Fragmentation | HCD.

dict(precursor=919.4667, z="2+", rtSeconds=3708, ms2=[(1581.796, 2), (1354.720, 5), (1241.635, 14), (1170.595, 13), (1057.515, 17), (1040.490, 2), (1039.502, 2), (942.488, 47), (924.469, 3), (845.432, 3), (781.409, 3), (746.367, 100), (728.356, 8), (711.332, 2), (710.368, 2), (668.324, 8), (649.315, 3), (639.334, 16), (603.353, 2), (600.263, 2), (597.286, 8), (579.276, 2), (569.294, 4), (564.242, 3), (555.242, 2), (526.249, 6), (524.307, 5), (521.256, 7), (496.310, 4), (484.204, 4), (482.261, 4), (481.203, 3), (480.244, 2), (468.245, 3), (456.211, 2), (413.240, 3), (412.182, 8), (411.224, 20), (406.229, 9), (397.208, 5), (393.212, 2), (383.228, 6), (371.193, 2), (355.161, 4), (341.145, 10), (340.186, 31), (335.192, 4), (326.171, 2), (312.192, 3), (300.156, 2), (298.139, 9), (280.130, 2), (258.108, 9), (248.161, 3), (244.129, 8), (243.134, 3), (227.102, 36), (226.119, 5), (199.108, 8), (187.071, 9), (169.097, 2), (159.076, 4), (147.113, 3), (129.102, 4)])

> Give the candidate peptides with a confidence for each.
#1 GEAPELALDPVPQDASTK - confident

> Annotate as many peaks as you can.
129.102 y1-H2O, 147.113 y1, 159.076 a2, 169.097 int AP, 187.071 b2, 199.108 int PE-CO, 226.119 int PQ, 227.102 int PE, 243.134 int EL, 248.161 y2, 258.108 b3, 280.130 int EAP-H2O, 298.139 int EAP, 300.156 int ALD, 326.171 int LDP, 335.192 y3, 340.186 int PEL, 341.145 int PQD, 355.161 b4, 397.208 int ALDP, 406.229 y4, 411.224 int APEL, 412.182 int PQDA, 413.240 int LALD, 456.211 a5, 484.204 b5, 521.256 y5, 524.307 int PELAL, 569.294 a6, 579.276 b6-H2O, 597.286 b6, 600.263 int PQDAST, 639.334 int PELALD, 649.315 y6, 668.324 b7, 728.356 y7-H2O, 746.367 y7, 781.409 b8, 845.432 y8, 924.469 y9-H2O, 942.488 y9, 1039.502 y10-H2O, 1040.490 y10-NH3, 1057.515 y10, 1170.595 y11, 1241.635 y12, 1354.720 y13

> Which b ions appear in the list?
b2, b3, b4, b5, b6, b7 and b8.

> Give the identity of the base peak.
m/z 746.367 is due to y7, that is, the last 7 residues (PQDASTK), charge 1+.